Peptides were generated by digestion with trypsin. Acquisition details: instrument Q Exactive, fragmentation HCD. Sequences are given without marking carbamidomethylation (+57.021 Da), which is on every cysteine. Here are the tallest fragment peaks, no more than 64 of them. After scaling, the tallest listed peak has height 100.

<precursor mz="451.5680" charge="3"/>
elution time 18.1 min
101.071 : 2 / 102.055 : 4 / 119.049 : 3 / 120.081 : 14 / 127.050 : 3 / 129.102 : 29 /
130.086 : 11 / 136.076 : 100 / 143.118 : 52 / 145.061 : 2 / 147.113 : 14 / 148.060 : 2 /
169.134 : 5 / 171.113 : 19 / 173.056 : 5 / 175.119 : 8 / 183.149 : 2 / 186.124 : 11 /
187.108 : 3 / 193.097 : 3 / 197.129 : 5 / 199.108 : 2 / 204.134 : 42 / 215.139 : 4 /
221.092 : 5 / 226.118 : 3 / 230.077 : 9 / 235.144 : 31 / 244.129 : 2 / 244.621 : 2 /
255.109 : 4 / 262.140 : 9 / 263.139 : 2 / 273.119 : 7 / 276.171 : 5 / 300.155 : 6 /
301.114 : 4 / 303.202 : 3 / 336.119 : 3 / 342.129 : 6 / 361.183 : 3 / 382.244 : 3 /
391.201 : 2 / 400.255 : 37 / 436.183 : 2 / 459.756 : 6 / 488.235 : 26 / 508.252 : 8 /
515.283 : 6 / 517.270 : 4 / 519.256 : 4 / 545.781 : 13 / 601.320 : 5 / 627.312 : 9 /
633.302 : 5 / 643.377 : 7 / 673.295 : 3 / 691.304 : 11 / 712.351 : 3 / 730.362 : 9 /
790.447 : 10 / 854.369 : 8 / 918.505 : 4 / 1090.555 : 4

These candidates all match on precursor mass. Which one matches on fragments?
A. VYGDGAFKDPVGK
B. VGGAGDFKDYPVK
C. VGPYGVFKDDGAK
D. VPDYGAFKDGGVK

Option A.

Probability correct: 0.99
Matched peaks: 147.113 y(1), 204.134 y(2), 303.202 y(3), 400.255 y(4), 515.283 y(5), 643.377 y(6), 790.447 y(7), 918.505 y(9), 459.756 y(9)²⁺, 517.270 y(10)²⁺, 1090.555 y(11), 545.781 y(11)²⁺, 627.312 y(12)²⁺, 263.139 b(2), 129.102 y(1)-H2O, 130.086 y(1)-NH3, 186.124 y(2)-H2O, 187.108 y(2)-NH3, 382.244 y(4)-H2O, 235.144 a(2), 145.061 GD-CO internal, 169.134 PV-CO internal, 173.056 GD internal, 193.097 YG-CO internal, 197.129 PV internal, 221.092 YG internal, 230.077 GDG internal, 244.129 KD internal, 276.171 FK internal, 301.114 GDGA internal, 336.119 YGD internal, 391.201 FKD internal, 120.081 immonium F, 136.076 immonium Y